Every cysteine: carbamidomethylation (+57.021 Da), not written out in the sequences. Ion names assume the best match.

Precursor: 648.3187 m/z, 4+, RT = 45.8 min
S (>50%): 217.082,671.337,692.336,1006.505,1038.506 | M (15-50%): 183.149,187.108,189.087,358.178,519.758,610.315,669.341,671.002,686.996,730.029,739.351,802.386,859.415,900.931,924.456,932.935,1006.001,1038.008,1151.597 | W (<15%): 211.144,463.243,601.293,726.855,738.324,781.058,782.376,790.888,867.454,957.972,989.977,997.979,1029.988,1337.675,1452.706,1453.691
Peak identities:
y3+ +KCR: 463.24
y4+ +F: 610.32
y5+ +E: 739.35
y6+ +K: 867.45
y7+ +G: 924.46
y8+ +N: 1038.51
y8++: 519.76
y9+ +L: 1151.60
y10+ +W: 1337.68
y10++: 669.34
y11+ +D: 1452.71
y11++: 726.86
y12++ +Q: 790.89
y13++ +H: 859.42
y14++ +M(ox): 932.94
y16++ +PI: 1038.01
y16+++: 692.34
y17+++ +L: 730.03
b2+ +SV: 187.11
y12-NH3++: 782.38
y14-CH4SO++: 900.93
y16-CH4SO++: 1006.00
internal LP-CO: 183.15
internal SE-CO: 189.09
internal LP: 211.14
internal SE: 217.08
internal PIM(ox): 358.18
internal PIM(ox)HQD: 738.32
y16-CH4SO++ iso1: 1006.51
Putative peptide: SVSELPIM(ox)HQDWLNGKEFKCR
Probability: 0.99
Mods: oxidation on M8
Theoretical neutral mass: 2589.2468 Da
Precursor mass error: -0.4 ppm
Share of listed intensity explained: 81%
Cleavages seen: 15 of 20
Stretches of unproven order: S1-V2, S3-E4, P6-I7, K19-R21

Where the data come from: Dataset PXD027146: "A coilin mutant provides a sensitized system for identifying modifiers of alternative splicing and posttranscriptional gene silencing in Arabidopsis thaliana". The origin of the sample is Arabidopsis thaliana. The digest was prepared with trypsin. Mass spectrometer Q Exactive, fragmentation HCD.